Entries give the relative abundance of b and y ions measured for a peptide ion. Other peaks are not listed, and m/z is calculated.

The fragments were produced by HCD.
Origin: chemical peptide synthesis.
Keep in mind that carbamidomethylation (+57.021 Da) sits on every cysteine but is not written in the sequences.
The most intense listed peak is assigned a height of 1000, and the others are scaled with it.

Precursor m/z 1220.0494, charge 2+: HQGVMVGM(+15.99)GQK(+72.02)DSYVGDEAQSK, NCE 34
147.11 139 [y1]
234.14 624 [y2]
266.12 1000 [b2]
323.15 300 [b3]
362.20 308 [y3]
422.21 584 [b4]
433.24 561 [y4]
553.26 279 [b5]
562.28 527 [y5]
621.29 79 [b11++]
652.32 410 [b6]
677.31 157 [y6]
709.35 103 [b7]
722.32 42 [b13++]
734.33 846 [y7]
803.85 52 [b14++]
833.40 425 [y8]
856.38 117 [b8]
913.40 64 [b9]
996.46 132 [y9]
1041.46 124 [b10]
1083.50 363 [y10]
1198.52 176 [y11]
1241.58 94 [b11]
1356.60 97 [b12]
1398.64 89 [y12]
1443.64 59 [b13]
1583.72 100 [y14]
1606.70 64 [b14]
1705.77 102 [b15]
1787.78 66 [y16]

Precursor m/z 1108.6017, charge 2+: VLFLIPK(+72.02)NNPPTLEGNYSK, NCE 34
147.11 35 [y1]
213.16 519 [b2]
234.14 67 [y2]
360.23 1000 [b3]
397.21 38 [y3]
473.31 374 [b4]
511.25 31 [y4]
553.28 17 [y10++]
568.27 144 [y5]
586.40 39 [b5]
697.32 90 [y6]
810.40 73 [y7]
815.91 92 [y14++]
911.45 48 [y8]
1008.50 122 [y9]
1105.55 930 [y10]
1219.60 92 [y11]
1333.64 132 [y12]
1533.75 33 [y13]
1630.81 461 [y14]

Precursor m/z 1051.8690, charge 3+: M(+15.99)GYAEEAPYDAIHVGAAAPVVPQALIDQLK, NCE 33
147.11 142 [y1]
205.06 375 [b2]
260.20 40 [y2]
368.13 848 [b3]
388.26 119 [y3]
439.16 148 [b4]
503.28 207 [y4]
513.30 58 [y9++]
568.21 109 [b5]
616.37 162 [y5]
697.25 31 [b6]
729.45 91 [y6]
768.29 122 [b7]
800.49 146 [y7]
914.03 40 [y18++]
928.55 38 [y8]
1025.60 1000 [y9]
1124.67 117 [y10]
1193.66 109 [y23++]
1229.18 39 [y24++]
1320.79 498 [y12]
1391.83 108 [y13]
1462.86 128 [y14]
1533.90 44 [y15]
1590.92 232 [y16]
1689.99 43 [y17]
1827.05 38 [y18]

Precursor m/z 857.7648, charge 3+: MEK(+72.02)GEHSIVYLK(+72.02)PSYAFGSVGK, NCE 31
147.11 86 [y1]
204.13 76 [y2]
261.09 23 [b2]
390.23 38 [y4]
392.67 2 [b6++]
414.72 4 [y8++]
436.18 11 [b7++]
447.26 100 [y5]
461.21 45 [b3]
492.73 54 [b8++]
506.76 202 [y10++]
518.23 13 [b4]
542.26 53 [b9++]
594.32 126 [y6]
606.82 79 [y11++]
623.79 71 [b10++]
665.36 103 [y7]
680.33 14 [b11++]
784.33 49 [b6]
828.43 88 [y8]
871.36 61 [b7]
894.48 4 [y16++]
915.46 138 [y9]
984.45 141 [b8]
989.48 10 [b16++]
1012.51 1000 [y10]
1027.53 22 [y18++]
1083.51 251 [b9]
1091.53 11 [b18++]
1135.05 3 [b19++]
1212.63 92 [y11]
1220.62 4 [y21++]
1246.58 168 [b10]
1325.71 42 [y12]
1359.66 220 [b11]
1488.77 3 [y13]
1559.78 63 [b12]

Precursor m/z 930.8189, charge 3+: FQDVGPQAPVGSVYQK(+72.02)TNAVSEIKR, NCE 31
175.12 229 [y1]
276.13 740 [b2]
303.21 68 [y2]
366.22 21 [y6++]
391.16 1000 [b3]
416.30 52 [y3]
547.25 39 [b5]
609.35 105 [y10++]
632.37 200 [y5]
644.30 8 [b6]
673.38 46 [y11++]
731.44 68 [y6]
754.91 122 [y12++]
772.36 83 [b7]
802.48 129 [y7]
843.40 8 [b8]
876.47 49 [y15++]
887.44 19 [b16++]
916.52 150 [y8]
926.00 19 [y16++]
940.45 54 [b9]
974.53 323 [y17++]
1010.05 207 [y18++]
1017.57 216 [y9]
1030.51 34 [b19++]
1080.04 59 [b20++]
1122.60 507 [y20++]
1151.11 398 [y21++]
1183.57 62 [b12]
1200.65 169 [y22++]
1217.68 241 [y10]
1244.62 14 [b23++]
1258.16 174 [y23++]
1345.74 36 [y11]
1445.71 50 [b14]
1508.81 23 [y12]
1751.93 125 [y15]
1948.05 24 [y17]

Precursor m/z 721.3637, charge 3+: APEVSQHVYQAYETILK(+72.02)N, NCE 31
133.06 1000 [y1]
169.10 60 [b2]
298.14 91 [b3]
333.18 879 [y2]
375.18 23 [b7++]
424.72 22 [b8++]
446.26 152 [y3]
484.24 47 [b5]
506.25 22 [b9++]
570.28 416 [b10++]
576.30 14 [y9++]
605.80 506 [b11++]
657.83 5 [y10++]
687.33 159 [b12++]
749.36 73 [b7]
751.85 240 [b13++]
802.37 142 [b14++]
848.43 161 [b8]
858.92 14 [b15++]
915.46 29 [b16++]
952.50 5 [y7]
997.50 3 [y16++]
1011.49 99 [b9]
1015.52 72 [b17++]
1023.54 11 [y8]
1139.55 221 [b10]
1210.59 304 [b11]
1373.65 71 [b12]
1502.69 49 [b13]
1603.74 32 [b14]
1716.82 11 [b15]
1829.91 2 [b16]

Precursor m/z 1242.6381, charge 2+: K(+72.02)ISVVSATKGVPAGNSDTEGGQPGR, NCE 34
175.12 63 [y1]
232.14 31 [y2]
314.21 185 [b2]
329.19 172 [y3]
401.24 163 [b3]
500.31 67 [b4]
571.29 119 [y6]
599.38 46 [b5]
801.38 191 [y8]
1174.51 94 [y12]
1342.60 1000 [y14]
1441.67 38 [y15]
1498.69 241 [y16]

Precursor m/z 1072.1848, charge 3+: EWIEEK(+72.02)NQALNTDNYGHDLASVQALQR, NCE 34
175.12 316 [y1]
303.18 117 [y2]
316.13 1000 [b2]
416.26 119 [y3]
487.30 232 [y4]
615.36 310 [y5]
619.34 104 [y11++]
714.43 182 [y6]
729.38 78 [y13++]
801.46 478 [y7]
872.49 483 [y8]
894.44 136 [y16++]
951.46 374 [y17++]
985.58 420 [y9]
1008.00 439 [y18++]
1043.52 260 [y19++]
1100.61 451 [y10]
1164.57 289 [y21++]
1237.66 285 [y11]
1264.63 197 [y22++]
1294.69 671 [y12]
1329.15 126 [y23++]
1457.75 195 [y13]
1571.79 139 [y14]
1686.82 122 [y15]
1901.91 196 [y17]